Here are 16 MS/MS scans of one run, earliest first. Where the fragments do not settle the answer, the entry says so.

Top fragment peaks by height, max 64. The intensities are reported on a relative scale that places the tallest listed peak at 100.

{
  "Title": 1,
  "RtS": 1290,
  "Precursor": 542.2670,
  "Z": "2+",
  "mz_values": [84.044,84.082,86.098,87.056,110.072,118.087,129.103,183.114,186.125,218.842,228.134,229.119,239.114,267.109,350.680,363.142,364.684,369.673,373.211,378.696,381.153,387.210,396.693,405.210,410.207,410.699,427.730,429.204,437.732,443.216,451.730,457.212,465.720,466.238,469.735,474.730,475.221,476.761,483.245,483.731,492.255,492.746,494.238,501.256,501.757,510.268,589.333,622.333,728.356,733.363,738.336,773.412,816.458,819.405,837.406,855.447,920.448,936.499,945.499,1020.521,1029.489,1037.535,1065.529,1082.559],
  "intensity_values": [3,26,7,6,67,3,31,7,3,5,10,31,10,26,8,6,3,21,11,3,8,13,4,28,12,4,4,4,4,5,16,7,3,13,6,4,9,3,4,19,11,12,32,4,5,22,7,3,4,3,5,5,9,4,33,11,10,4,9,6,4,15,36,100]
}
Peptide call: unidentified
A peptide near this m/z would explain some peaks: HENIKTNQV/2 at m/z 541.78, with y1 118.087, b2 267.109, b3 381.153, b4 494.238, y5 589.333, b5 622.333, y7 816.458, y8 945.499

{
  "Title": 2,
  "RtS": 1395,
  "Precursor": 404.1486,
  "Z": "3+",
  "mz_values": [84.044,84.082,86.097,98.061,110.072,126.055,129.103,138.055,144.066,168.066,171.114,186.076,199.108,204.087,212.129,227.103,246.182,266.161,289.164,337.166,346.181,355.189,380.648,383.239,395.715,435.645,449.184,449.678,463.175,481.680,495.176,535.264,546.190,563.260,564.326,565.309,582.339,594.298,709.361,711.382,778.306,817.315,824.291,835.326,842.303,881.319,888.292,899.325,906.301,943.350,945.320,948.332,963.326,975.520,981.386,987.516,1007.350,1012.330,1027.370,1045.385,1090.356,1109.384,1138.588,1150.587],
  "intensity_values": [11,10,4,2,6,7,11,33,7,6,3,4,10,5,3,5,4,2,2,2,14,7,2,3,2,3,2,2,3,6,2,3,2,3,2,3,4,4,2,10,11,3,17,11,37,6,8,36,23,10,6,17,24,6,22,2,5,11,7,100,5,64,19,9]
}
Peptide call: unidentified

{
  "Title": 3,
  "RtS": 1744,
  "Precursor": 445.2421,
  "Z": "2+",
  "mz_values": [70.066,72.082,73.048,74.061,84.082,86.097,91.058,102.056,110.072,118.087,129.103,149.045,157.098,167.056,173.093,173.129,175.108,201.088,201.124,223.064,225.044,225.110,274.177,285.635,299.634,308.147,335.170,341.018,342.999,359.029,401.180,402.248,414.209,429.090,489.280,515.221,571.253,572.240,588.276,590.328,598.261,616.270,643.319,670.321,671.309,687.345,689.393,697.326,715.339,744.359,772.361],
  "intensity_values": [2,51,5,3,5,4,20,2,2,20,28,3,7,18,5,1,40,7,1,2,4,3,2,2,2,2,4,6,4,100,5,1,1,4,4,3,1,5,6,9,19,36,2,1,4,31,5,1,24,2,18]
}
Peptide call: AEVTSGARV
Chance of being right: 70%
Annotation:
- 118.087: y1
- 402.248: y4
- 489.280: y5
- 590.328: y6
- 689.393: y7
- 201.088: b2
- 173.093: a2
- 72.082: imm(V)
- 74.061: imm(T)
- 102.056: imm(E)

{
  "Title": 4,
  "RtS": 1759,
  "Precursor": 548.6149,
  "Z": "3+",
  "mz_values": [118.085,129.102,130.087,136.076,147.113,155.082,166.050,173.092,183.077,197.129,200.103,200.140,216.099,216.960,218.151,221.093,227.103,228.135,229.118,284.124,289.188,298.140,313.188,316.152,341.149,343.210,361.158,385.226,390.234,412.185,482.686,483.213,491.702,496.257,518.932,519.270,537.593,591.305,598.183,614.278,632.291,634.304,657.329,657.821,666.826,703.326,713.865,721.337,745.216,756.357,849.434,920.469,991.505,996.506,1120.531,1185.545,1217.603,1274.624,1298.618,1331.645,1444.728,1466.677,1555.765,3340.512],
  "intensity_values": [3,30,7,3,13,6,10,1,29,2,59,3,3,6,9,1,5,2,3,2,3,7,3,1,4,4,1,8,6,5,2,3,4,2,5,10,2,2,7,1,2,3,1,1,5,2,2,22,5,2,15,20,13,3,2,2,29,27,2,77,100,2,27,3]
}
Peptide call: AQLGGPEAAKSDETAAK
Chance of being right: 99%
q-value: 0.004
Protein match: Heat shock protein beta-1 (HSPB1, P04792)
Position in protein: 189-205
Annotation:
- 147.113: y1
- 218.151: y2
- 289.188: y3
- 390.234: y4
- 634.304: y6
- 721.337: y7
- 849.434: y8
- 920.469: y9
- 991.505: y10
- 496.257: y10++
- 1217.603: y12
- 1274.624: y13
- 1331.645: y14
- 1444.728: y15
- 200.103: b2
- 313.188: b3
- 129.102: y1-H2O
- 130.087: y1-NH3
- 200.140: y2-H2O
- 703.326: y7-H2O
- 713.865: y15-H2O++
- 1555.765: y16-NH3
- 183.077: b2-NH3
- 155.082: internal GP
- 173.092: internal TA
- 227.103: internal PE
- 228.135: internal LGG
- 284.124: internal GPE
- 298.140: internal PEA

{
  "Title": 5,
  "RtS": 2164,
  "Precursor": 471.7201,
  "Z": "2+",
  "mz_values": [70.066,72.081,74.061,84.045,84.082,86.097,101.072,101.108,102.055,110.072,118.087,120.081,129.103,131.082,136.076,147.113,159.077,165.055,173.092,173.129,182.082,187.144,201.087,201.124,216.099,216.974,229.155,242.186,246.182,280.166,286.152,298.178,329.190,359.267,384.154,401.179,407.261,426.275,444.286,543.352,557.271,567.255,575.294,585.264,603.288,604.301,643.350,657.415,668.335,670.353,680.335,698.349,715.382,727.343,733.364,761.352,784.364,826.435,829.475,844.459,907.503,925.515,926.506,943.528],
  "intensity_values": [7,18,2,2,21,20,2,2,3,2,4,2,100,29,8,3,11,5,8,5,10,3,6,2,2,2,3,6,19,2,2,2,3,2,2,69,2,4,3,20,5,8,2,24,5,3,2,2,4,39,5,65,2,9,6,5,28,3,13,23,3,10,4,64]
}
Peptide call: not identified

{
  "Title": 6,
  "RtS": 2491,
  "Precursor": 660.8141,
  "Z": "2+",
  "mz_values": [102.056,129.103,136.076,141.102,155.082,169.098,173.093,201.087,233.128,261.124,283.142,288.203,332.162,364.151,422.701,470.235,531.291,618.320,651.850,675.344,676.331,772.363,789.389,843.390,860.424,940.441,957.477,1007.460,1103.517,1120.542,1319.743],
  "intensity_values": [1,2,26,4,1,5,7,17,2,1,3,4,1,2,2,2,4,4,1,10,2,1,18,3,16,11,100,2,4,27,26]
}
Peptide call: AEYPANGSGADRI
Chance of being right: 99%
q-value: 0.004
Protein match: Cytoplasmic protein NCK2 (NCK2, O43639)
Position in protein: 97-109
Annotation:
- 288.203: y2
- 531.291: y5
- 618.320: y6
- 675.344: y7
- 789.389: y8
- 860.424: y9
- 957.477: y10
- 1120.542: y11
- 201.087: b2
- 364.151: b3
- 772.363: y8-NH3
- 843.390: y9-NH3
- 940.441: y10-NH3
- 470.235: y10-H2O++
- 1103.517: y11-NH3
- 173.093: a2
- 141.102: internal PA-CO
- 169.098: internal PA
- 233.128: internal YP-CO
- 261.124: internal YP
- 283.142: internal PAN
- 332.162: internal YPA
- 102.056: imm(E)
- 136.076: imm(Y)

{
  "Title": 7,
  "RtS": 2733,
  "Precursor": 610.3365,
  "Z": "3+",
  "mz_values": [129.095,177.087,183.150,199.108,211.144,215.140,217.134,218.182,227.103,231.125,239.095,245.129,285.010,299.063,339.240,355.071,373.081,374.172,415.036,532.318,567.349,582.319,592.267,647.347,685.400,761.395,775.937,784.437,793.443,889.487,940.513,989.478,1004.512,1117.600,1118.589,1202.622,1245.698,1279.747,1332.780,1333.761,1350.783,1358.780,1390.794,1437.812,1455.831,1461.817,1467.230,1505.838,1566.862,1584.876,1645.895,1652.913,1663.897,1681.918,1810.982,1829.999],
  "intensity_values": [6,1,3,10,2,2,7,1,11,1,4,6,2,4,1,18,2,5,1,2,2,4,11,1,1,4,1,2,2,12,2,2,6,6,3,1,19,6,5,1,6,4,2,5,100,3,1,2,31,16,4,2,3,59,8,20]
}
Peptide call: FPEPIKLDKNDRAKAS
Chance of being right: 99%
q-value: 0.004
Protein match: Ras-related protein Rab-7a (RAB7A, P51149)
Position in protein: 186-201
Annotation:
- 177.087: y2
- 532.318: y5
- 647.347: y6
- 761.395: y7
- 889.487: y8
- 1004.512: y9
- 1117.600: y10
- 1245.698: y11
- 1358.780: y12
- 1455.831: y13
- 1584.876: y14
- 1681.918: y15
- 245.129: b2
- 374.172: b3
- 940.513: b8
- 1652.913: b14
- 1437.812: y13-H2O
- 1566.862: y14-H2O
- 784.437: y14-NH3++
- 217.134: a2
- 183.150: internal PI-CO
- 199.108: internal PE-CO
- 211.144: internal PI
- 227.103: internal PE
- 339.240: internal PIK
- 567.349: internal PIKLD

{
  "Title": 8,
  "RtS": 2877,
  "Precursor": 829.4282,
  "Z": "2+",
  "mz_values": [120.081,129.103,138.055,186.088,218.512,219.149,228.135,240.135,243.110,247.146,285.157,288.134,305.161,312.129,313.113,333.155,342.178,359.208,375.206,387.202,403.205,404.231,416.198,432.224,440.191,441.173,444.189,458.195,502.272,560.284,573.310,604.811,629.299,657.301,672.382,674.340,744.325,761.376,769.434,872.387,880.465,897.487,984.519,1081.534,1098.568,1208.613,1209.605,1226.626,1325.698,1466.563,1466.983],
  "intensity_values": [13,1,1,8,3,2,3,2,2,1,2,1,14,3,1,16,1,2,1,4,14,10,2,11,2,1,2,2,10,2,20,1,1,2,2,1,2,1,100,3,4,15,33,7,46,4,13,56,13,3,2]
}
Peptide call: GGAFVQNSQPVAVRGGGG
Chance of being right: 99%
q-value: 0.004
Protein match: Kinesin-1 heavy chain (KIF5B, P33176)
Position in protein: 943-960
Annotation:
- 403.205: y5
- 502.272: y6
- 573.310: y7
- 672.382: y8
- 769.434: y9
- 897.487: y10
- 984.519: y11
- 1098.568: y12
- 1226.626: y13
- 1325.698: y14
- 186.088: b3
- 333.155: b4
- 432.224: b5
- 560.284: b6
- 880.465: y10-NH3
- 1081.534: y12-NH3
- 1208.613: y13-H2O
- 1209.605: y13-NH3
- 604.811: y13-H2O++
- 657.301: b7-NH3
- 744.325: b8-NH3
- 872.387: b9-NH3
- 305.161: a4
- 404.231: a5
- 219.149: internal FV-CO
- 228.135: internal VQ
- 243.110: internal QN
- 247.146: internal FV
- 342.178: internal VQN
- 375.206: internal FVQ
- 120.081: imm(F)

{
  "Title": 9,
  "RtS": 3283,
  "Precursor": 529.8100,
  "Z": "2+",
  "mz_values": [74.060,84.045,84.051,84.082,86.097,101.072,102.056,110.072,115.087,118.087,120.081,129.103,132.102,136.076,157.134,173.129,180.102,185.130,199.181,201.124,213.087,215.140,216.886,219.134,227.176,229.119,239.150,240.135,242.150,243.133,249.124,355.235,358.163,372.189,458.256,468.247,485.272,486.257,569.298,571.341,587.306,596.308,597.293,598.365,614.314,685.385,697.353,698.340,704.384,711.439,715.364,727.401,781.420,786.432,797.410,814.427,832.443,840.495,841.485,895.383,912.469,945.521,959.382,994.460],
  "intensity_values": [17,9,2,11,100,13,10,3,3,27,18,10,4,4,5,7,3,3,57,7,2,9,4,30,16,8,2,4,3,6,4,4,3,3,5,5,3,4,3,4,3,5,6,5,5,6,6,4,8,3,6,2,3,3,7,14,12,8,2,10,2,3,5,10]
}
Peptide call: no reliable match

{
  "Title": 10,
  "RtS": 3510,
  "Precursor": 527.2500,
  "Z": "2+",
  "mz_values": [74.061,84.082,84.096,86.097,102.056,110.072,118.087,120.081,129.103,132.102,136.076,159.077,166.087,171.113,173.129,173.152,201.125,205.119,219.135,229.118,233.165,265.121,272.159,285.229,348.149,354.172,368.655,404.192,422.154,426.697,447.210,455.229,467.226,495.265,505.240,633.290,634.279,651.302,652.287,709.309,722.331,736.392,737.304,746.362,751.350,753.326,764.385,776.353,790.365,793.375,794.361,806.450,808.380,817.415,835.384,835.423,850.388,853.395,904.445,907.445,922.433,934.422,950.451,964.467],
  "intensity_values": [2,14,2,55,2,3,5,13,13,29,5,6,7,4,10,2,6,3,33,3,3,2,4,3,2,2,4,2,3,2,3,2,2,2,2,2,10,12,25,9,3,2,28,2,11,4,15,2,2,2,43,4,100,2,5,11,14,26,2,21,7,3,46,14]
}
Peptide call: unassigned

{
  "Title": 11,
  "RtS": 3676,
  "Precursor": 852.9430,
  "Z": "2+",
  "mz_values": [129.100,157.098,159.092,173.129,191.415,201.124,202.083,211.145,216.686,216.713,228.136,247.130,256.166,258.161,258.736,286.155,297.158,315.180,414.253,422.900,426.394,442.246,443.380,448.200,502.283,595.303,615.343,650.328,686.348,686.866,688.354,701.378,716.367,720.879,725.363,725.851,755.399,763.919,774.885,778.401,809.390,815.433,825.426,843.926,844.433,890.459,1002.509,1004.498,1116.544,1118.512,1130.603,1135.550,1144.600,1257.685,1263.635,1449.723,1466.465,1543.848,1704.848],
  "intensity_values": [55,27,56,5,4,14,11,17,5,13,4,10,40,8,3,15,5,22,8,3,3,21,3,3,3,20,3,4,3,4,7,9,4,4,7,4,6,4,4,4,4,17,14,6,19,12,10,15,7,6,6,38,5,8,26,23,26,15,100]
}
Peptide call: GVVWKMNKSNLNSLD
Chance of being right: 99%
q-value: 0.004
Protein match: Gamma-glutamylcyclotransferase (GGCT, O75223)
Position in protein: 81-95
Annotation:
- 247.130: y2
- 448.200: y4
- 890.459: y8
- 1004.498: y9
- 1135.550: y10
- 1263.635: y11
- 1449.723: y12
- 725.363: y12++
- 774.885: y13++
- 157.098: b2
- 256.166: b3
- 442.246: b4
- 701.378: b6
- 815.433: b7
- 1144.600: b10
- 1257.685: b11
- 1118.512: y10-NH3
- 716.367: y12-H2O++
- 720.879: b13-H2O++
- 129.100: a2
- 414.253: a4
- 843.926: parent-H2O++
- 844.433: parent-NH3++
- 173.129: internal SL-CO
- 201.124: internal SL
- 202.083: internal SN
- 228.136: internal NL
- 258.161: internal VW-CO
- 286.155: internal VW
- 315.180: internal WK
- 502.283: internal KMNK
- 159.092: imm(W)

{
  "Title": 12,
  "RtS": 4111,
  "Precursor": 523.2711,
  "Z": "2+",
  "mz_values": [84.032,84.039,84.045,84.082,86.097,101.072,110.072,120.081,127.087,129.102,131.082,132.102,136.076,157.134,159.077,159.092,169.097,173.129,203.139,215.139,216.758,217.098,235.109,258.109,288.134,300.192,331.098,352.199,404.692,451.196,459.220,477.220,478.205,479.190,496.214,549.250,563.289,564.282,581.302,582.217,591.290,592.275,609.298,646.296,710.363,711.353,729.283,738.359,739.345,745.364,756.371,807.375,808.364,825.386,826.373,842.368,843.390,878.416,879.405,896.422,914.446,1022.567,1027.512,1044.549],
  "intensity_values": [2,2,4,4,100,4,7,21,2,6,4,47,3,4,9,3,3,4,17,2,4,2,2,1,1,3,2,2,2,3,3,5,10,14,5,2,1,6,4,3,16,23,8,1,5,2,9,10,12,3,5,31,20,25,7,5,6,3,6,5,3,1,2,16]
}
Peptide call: QETHLFSAI
Chance of being right: 95%
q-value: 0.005
Protein match: RAD50-interacting protein 1 (RINT1, Q6NUQ1)
Position in protein: 123-131
Annotation:
- 132.102: y1
- 203.139: y2
- 258.109: b2
- 496.214: b4
- 609.298: b5
- 756.371: b6
- 843.390: b7
- 914.446: b8
- 478.205: b4-H2O
- 479.190: b4-NH3
- 591.290: b5-H2O
- 592.275: b5-NH3
- 738.359: b6-H2O
- 739.345: b6-NH3
- 825.386: b7-H2O
- 826.373: b7-NH3
- 896.422: b8-H2O
- 101.072: a1
- 581.302: a5
- 131.082: internal SA-CO
- 159.077: internal SA
- 217.098: internal FS-H2O
- 235.109: internal FS
- 352.199: internal THL
- 84.045: imm(E-H2O)
- 86.097: imm(L/I)
- 110.072: imm(H)
- 120.081: imm(F)

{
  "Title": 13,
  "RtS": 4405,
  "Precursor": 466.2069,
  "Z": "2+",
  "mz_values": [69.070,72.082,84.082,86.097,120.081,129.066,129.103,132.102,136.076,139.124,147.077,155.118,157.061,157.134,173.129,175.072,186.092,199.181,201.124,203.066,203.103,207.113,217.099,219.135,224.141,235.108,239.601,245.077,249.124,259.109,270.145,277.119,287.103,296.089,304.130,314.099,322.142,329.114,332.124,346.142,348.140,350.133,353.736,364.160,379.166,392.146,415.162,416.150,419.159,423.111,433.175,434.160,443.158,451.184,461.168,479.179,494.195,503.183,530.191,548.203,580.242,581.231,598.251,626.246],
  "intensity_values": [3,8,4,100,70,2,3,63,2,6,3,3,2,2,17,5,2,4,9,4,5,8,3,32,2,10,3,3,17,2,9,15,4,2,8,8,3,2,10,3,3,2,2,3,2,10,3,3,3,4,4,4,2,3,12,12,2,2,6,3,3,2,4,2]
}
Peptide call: FEDSFSSI
Chance of being right: 95%
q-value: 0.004
Protein match: Nuclear factor erythroid 2-related factor 2 (NFE2L2, Q16236)
Position in protein: 250-257
Annotation:
- 132.102: y1
- 219.135: y2
- 277.119: b2
- 392.146: b3
- 479.179: b4
- 626.246: b5
- 201.124: y2-H2O
- 259.109: b2-H2O
- 461.168: b4-H2O
- 249.124: a2
- 451.184: a4
- 598.251: a5
- 147.077: internal SS-CO
- 157.061: internal SS-H2O
- 175.072: internal SS
- 203.066: internal DS
- 207.113: internal SF-CO
- 217.099: internal SF-H2O
- 235.108: internal SF
- 245.077: internal ED
- 304.130: internal SFS-H2O
- 322.142: internal SFS
- 332.124: internal DSF-H2O
- 350.133: internal DSF
- 86.097: imm(L/I)
- 120.081: imm(F)

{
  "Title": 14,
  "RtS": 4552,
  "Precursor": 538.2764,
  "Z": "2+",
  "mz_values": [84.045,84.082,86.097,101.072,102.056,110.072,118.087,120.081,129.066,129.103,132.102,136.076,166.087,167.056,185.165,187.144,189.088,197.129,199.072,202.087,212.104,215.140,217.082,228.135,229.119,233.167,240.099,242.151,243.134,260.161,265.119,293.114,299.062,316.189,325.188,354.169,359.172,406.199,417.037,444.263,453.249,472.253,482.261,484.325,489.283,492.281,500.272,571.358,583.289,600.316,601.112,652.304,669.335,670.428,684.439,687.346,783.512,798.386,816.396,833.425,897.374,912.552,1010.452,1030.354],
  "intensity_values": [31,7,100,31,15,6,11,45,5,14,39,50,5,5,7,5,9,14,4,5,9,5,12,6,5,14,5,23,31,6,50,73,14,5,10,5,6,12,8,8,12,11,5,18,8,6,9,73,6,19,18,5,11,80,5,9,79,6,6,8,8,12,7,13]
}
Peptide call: FPNLQSEQL
Chance of being right: 95%
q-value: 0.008
Protein match: DNA polymerase iota (POLI, Q9UNA4)
Position in protein: 659-667
Annotation:
- 132.102: y1
- 260.161: y2
- 359.172: b3
- 472.253: b4
- 600.316: b5
- 687.346: b6
- 816.396: b7
- 242.151: y2-H2O
- 243.134: y2-NH3
- 583.289: b5-NH3
- 669.335: b6-H2O
- 798.386: b7-H2O
- 444.263: a4
- 325.188: internal PNL
- 453.249: internal PNLQ
- 84.045: imm(E-H2O)
- 86.097: imm(L/I)
- 101.072: imm(Q)
- 102.056: imm(E)
- 120.081: imm(F)

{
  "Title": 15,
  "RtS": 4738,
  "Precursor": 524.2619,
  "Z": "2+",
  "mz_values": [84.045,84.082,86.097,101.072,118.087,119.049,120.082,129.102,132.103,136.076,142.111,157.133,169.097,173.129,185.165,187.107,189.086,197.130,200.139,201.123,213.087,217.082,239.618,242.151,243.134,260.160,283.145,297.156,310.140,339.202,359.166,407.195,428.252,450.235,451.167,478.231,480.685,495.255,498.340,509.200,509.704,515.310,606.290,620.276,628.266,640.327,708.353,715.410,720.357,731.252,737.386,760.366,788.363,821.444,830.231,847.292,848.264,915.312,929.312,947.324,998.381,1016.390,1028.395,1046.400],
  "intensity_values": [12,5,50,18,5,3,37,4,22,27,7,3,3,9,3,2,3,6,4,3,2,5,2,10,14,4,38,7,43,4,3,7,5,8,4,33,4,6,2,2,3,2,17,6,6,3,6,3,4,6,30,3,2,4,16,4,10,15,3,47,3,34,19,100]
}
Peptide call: FYPPDPAQL
Chance of being right: 90%
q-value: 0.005
Annotation:
- 132.103: y1
- 260.160: y2
- 428.252: y4
- 640.327: y6
- 737.386: y7
- 620.276: b5
- 788.363: b7
- 242.151: y2-H2O
- 243.134: y2-NH3
- 720.357: y7-NH3
- 283.145: a2
- 760.366: a7
- 297.156: internal PAQ
- 310.140: internal PPD
- 407.195: internal PPDP
- 478.231: internal PPDPA
- 606.290: internal PPDPAQ
- 84.045: imm(Q-NH3)
- 86.097: imm(L/I)
- 101.072: imm(Q)
- 120.082: imm(F)
- 136.076: imm(Y)

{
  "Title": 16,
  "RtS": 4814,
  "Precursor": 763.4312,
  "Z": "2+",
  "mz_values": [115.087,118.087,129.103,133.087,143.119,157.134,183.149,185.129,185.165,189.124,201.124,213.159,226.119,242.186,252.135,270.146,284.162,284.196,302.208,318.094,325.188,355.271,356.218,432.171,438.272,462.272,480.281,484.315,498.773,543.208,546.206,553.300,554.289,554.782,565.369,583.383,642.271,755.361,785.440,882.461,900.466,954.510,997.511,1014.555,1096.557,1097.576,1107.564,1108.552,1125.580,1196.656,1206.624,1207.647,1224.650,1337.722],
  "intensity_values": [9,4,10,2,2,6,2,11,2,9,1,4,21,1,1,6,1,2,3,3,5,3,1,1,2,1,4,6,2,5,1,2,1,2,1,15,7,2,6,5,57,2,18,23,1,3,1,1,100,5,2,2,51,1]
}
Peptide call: KLLEVSDDPQVLAV
Chance of being right: 99%
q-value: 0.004
Protein match: V-type proton ATPase subunit H (ATP6V1H, Q9UI12)
Position in protein: 396-409
Annotation:
- 118.087: y1
- 189.124: y2
- 302.208: y3
- 242.186: b2
- 355.271: b3
- 484.315: b4
- 583.383: b5
- 785.440: b7
- 900.466: b8
- 997.511: b9
- 1125.580: b10
- 1224.650: b11
- 1337.722: b12
- 284.196: y3-H2O
- 565.369: b5-H2O
- 882.461: b8-H2O
- 1107.564: b10-H2O
- 1108.552: b10-NH3
- 554.289: b10-H2O++
- 554.782: b10-NH3++
- 1206.624: b11-H2O
- 1196.656: a11
- 157.134: internal LA-CO
- 185.129: internal LA
- 185.165: internal VL-CO
- 213.159: internal VL
- 226.119: internal PQ
- 318.094: internal SDD
- 325.188: internal PQV
- 356.218: internal LLE
- 438.272: internal PQVL

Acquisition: The sample was taken from Homo sapiens. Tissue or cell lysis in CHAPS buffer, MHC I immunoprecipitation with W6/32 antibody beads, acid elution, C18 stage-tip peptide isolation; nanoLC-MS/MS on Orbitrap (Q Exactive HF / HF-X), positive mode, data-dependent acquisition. Conditions of this sample: extract: MHC class I immunoprecipitated peptides. No enzymatic digestion preceded the measurement of these peptides.